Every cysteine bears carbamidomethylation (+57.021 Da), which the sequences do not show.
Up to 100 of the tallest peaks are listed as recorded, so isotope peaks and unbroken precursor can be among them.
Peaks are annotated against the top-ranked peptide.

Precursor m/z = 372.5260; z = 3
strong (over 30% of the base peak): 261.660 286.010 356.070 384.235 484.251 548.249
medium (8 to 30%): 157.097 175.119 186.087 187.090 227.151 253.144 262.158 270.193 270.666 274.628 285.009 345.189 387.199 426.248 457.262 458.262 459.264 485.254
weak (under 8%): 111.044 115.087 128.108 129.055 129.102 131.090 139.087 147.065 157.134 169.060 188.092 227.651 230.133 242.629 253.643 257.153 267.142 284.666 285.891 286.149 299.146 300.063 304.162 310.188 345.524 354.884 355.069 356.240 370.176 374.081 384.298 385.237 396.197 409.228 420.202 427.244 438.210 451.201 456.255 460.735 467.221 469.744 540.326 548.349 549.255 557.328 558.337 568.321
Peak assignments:
m/z 175.12: y1 +R
m/z 304.16: y2 +E
m/z 451.20: y3 +M(ox)
m/z 548.25: y4 +P
m/z 274.63: y4++
m/z 270.19: b2 +LR
m/z 384.24: b3 +N
m/z 568.32: b5 +PS
m/z 284.67: b5++
m/z 286.15: y2-H2O
m/z 387.20: y3-CH4SO
m/z 484.25: y4-CH4SO
m/z 242.63: y4-CH4SO++
m/z 356.24: a3
m/z 540.33: a5
m/z 385.24: b3 iso1
m/z 485.25: y4-CH4SO iso1
m/z 549.26: y4 iso1
Sequence: LRNPSPM(ox)ER 99%
Mods: oxidation on M7
Calculated monoisotopic mass: 1114.5553 Da
Mass error: +0.8 ppm
Share of listed intensity explained: 45%
Source protein: Meiotic sister-chromatid recombination protein 6, mitochondrial (MSC6, Q08818)
Location: 93-101
Organism: Saccharomyces cerevisiae
Order taken from the database: L1-R2, P4-S5

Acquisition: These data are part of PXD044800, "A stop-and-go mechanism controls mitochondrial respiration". The sample was prepared from Saccharomyces cerevisiae. Digestion of the proteins employed trypsin. The data come from Orbitrap Exploris 480.